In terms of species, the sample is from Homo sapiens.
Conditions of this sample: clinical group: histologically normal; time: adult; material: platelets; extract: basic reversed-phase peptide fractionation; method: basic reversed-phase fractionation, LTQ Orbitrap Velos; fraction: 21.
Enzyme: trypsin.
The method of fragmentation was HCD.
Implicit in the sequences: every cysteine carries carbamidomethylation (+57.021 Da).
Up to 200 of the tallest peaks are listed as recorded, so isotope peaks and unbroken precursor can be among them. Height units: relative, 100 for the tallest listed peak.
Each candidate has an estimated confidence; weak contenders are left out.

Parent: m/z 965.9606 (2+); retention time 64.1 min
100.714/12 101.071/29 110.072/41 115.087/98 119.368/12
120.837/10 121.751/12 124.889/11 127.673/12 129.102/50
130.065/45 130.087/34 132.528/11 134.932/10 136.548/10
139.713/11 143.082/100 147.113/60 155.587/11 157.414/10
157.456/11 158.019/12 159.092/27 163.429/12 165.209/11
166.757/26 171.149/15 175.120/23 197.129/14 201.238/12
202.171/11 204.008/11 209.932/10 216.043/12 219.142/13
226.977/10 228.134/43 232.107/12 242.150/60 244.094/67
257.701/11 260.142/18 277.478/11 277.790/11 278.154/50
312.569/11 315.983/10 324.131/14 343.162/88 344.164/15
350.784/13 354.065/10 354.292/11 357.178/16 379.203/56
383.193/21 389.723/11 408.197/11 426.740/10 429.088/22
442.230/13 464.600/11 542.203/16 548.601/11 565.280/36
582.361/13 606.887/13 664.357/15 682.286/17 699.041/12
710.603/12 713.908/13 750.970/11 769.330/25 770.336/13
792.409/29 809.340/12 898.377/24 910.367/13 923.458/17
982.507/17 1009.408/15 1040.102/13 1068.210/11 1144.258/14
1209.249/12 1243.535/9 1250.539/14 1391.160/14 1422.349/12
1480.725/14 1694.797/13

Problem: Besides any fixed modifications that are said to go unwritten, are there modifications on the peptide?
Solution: Yes, record carbamylation on the N-terminus.

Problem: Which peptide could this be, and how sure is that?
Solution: (+43.01)-VVQDLSGEHMGAVWTMK, 0.98

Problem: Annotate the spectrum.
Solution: Imm-Q 101.071, Imm-H 110.072, a1 115.087, y1-H2O 129.102, y1-NH3 130.087, b1 143.082, y1 147.113, Imm-W 159.092, int GAV 228.134, b2 242.150, y2-H2O 260.142, y2 278.154, int GEH 324.131, int VQD 343.162, int VQD isotope 344.164, int QDL 357.178, y3 379.203, y4 565.280, y5 664.357, y7 792.409, y8 923.458, b12-NH3 1250.539

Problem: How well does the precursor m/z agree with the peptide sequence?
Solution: Since the calculated m/z is 965.9611, the error works out to -0.5 ppm.

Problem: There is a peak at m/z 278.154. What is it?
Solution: The signal at m/z 278.154 is annotated y2: the last 2 residues (MK), charge 1+.

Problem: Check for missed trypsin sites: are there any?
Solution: No.